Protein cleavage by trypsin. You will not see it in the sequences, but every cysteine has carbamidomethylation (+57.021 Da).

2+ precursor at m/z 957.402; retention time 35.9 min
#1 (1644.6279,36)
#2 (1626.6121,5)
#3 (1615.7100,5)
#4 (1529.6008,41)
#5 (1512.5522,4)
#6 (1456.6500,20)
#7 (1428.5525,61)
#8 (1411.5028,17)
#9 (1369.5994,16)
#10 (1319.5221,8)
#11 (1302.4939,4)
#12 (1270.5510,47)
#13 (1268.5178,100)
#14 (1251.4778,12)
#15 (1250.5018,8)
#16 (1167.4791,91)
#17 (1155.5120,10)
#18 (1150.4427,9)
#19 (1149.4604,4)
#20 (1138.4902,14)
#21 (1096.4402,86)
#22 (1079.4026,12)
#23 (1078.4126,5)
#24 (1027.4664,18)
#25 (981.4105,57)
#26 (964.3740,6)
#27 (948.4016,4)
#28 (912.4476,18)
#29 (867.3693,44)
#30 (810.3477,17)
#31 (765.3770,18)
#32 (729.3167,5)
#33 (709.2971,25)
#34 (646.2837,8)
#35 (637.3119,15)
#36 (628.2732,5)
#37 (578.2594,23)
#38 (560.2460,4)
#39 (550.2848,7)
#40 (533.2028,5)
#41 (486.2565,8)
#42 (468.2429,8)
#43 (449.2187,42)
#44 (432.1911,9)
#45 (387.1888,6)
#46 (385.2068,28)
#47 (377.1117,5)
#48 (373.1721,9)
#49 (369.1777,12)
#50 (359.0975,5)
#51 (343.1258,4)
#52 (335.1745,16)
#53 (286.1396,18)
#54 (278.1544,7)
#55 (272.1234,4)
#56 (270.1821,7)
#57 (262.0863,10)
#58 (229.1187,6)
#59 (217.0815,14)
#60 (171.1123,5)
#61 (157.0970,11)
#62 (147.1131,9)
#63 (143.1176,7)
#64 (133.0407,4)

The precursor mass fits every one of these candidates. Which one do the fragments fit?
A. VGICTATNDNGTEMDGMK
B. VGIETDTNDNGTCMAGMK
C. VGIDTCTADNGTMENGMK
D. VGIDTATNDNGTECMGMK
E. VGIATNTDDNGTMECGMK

VGIDTCTADNGTMENGMK, listed as C. Matches among the b and y ions: 6 for A, 6 for B, 20 for C, 10 for D and 6 for E.

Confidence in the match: 0.99
Assignments:
ion	m/z
int. GI-CO	143.1176
y1	147.1131
b2	157.0970
int. GI	171.1123
int. DT	217.0815
int. ID	229.1187
int. TC	262.0863
b3	270.1821
y2	278.1544
int. GID	286.1396
y3	335.1745
int. DTC	377.1117
b4	385.2068
int. GIDT	387.1888
y4-NH3	432.1911
y4	449.2187
b5-H2O	468.2429
b5	486.2565
y5-H2O	560.2460
y5	578.2594
b6-H2O	628.2732
b6	646.2837
y6	709.2971
b7-H2O	729.3167
y7	810.3477
y8	867.3693
p-H2O(2+)	948.4016
y9-NH3	964.3740
y9	981.4105
y10-NH3	1079.4026
y10	1096.4402
y11-H2O	1149.4604
y11-NH3	1150.4427
y11	1167.4791
y12-H2O	1250.5018
y12	1268.5178
b13-NH3	1319.5221
y13	1428.5525
y14	1529.6008
y15-H2O	1626.6121
y15	1644.6279
Probable second peptide in the scan: LADGTSVDQDFGASTSTNK, charge 2, m/z 957.44; its peaks: y5 550.2848, y6 637.3119, y8 765.3770, y9 912.4476, y10 1027.4664, y12 1270.5510, y14 1456.6500